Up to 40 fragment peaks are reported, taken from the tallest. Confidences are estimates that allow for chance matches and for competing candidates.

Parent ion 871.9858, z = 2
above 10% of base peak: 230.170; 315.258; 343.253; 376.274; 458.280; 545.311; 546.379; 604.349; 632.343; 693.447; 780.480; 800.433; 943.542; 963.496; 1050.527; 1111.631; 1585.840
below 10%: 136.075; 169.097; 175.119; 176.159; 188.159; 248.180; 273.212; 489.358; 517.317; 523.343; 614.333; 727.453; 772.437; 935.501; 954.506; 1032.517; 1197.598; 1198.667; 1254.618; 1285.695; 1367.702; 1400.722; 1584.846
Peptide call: [TMT6plex]-LDSSPAYSFGLK[TMT6plex] 0.99
Elemental formula: C75[13C]8H129N15[15N]2O23 | Calculated monoisotopic mass: 1741.9656 Da | Precursor mass error: -4.9 ppm | Explained intensity: 89% | Bond coverage: 10 of 11 | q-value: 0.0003 | Neutral mass: 1741.957 Da
Ions assigned:
376.274 y1+
489.358 y2+
546.379 y3+
693.447 y4+
780.480 y5+
943.542 y6+
1111.631 y8+
1198.667 y9+
1285.695 y10+
1400.722 y11+
343.253 b1+
458.280 b2+
545.311 b3+
632.343 b4+
800.433 b6+
963.496 b7+
1050.527 b8+
1197.598 b9+
1254.618 b10+
1367.702 b11+
614.333 b4-H2O+
1032.517 b8-H2O+
315.258 a1+
517.317 a3+
604.349 a4+
772.437 a6+
935.501 a7+
169.097 PA internal
136.075 imm Y
230.170 cleaved tag

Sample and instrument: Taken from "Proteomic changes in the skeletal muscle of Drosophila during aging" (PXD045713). Biological source: Drosophila melanogaster. Experimental condition: run type: fraction series; strain: w1118; material: thorax (skeletal muscle), male; mixed conditions: age 1 week and 8 weeks; fraction: 4. Cleaved with trypsin. Spectra were recorded on Orbitrap Fusion using HCD fragmentation.